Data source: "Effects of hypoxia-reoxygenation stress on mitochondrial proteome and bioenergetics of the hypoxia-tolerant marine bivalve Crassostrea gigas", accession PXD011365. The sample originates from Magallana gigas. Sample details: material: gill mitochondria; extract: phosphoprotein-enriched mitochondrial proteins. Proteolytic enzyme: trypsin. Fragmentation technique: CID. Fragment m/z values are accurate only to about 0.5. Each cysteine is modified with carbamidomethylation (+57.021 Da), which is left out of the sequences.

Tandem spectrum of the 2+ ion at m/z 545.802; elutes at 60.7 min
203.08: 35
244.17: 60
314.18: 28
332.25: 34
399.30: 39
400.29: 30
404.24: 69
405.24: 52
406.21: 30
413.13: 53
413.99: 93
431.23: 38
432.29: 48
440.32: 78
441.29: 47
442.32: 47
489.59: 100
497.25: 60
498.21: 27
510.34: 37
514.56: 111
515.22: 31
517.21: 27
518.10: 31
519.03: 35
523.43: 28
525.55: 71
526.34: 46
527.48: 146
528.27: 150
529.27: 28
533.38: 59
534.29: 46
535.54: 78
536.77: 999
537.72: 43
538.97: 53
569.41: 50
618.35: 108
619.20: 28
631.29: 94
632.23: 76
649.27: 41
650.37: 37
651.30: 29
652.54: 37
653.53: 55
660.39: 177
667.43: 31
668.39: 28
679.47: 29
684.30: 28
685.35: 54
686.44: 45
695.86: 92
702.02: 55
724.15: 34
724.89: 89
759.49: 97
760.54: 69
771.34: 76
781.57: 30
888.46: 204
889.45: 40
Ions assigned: y4+ 432.29, y6+ 660.39, y7+ 759.49, y8+ 888.46, b2+ 203.08, b3+ 332.25, b4+ 431.23, b4-H2O+ 413.13, a6+ 631.29, p-H2O++ 536.77, y8+ isotope 889.45
Leading candidate: TTEVLDTALK
ID confidence: 95%
Share of listed intensity explained: 39%; Precursor neutral mass: 1089.589 Da; Stretches of unproven order: L5-D6, T7-K10